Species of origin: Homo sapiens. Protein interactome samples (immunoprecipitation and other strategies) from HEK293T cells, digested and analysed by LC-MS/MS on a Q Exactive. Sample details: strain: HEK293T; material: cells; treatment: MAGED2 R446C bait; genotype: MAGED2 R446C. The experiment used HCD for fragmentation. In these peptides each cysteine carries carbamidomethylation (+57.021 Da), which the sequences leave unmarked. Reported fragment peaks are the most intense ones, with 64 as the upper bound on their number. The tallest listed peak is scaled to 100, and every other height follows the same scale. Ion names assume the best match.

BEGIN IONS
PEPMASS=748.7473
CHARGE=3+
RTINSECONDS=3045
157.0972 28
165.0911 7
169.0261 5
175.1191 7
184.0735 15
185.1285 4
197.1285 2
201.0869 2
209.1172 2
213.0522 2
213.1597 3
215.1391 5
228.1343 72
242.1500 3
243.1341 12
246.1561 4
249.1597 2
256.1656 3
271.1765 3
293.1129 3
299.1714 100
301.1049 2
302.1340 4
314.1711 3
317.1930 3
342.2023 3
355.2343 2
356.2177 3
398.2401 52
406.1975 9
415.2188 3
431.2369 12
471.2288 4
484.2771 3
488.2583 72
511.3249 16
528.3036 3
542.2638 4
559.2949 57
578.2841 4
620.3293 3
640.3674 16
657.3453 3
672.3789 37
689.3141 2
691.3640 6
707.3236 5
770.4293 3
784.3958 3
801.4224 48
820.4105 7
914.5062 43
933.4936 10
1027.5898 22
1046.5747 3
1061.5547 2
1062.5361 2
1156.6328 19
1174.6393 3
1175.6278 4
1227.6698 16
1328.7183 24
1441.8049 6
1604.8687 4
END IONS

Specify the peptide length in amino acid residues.
Number of residues: 21.

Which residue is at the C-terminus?
Arginine, R.

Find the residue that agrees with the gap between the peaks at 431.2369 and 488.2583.
The step is 57.0214; glycine (G) has residue mass 57.0215 and matches it.

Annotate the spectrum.
175.12 y(1), 246.16 y(2), 317.19 y(3), 431.24 y(4), 488.26 y(5), 559.29 y(6), 672.38 y(7), 801.42 y(8), 914.51 y(9), 1027.59 y(10), 1156.63 y(11), 1227.67 y(12), 1328.72 y(13), 1441.80 y(14), 1604.87 y(15), 157.10 b(1), 228.13 b(2), 299.17 b(3), 398.24 b(4), 511.32 b(5), 640.37 b(6), 471.23 y(5)-NH3, 542.26 y(6)-NH3, 784.40 y(8)-NH3, 271.18 a(3), 185.13 int(LA), 197.13 int(LT-H2O), 201.09 int(AE), 213.16 int(VL), 215.14 int(LT), 242.15 int(AAV), 243.13 int(LE), 293.11 int(EY), 302.13 int(TAE), 314.17 int(AEI), 342.20 int(VLE), 355.23 int(AAVL), 356.22 int(EIL), 406.20 int(LEY), 415.22 int(LTAE)

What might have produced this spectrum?
1. [Carbamyl]-LAAVLEYLTAEILELAGNAAR: confident, 99%

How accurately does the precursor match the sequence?
Calculation gives m/z 748.7460, hence an error of +1.7 ppm.

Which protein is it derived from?
Histone H2A type 1-B/E (H2AC4, P04908), residues 52 to 72; the same sequence is also encoded elsewhere (other genes: 9).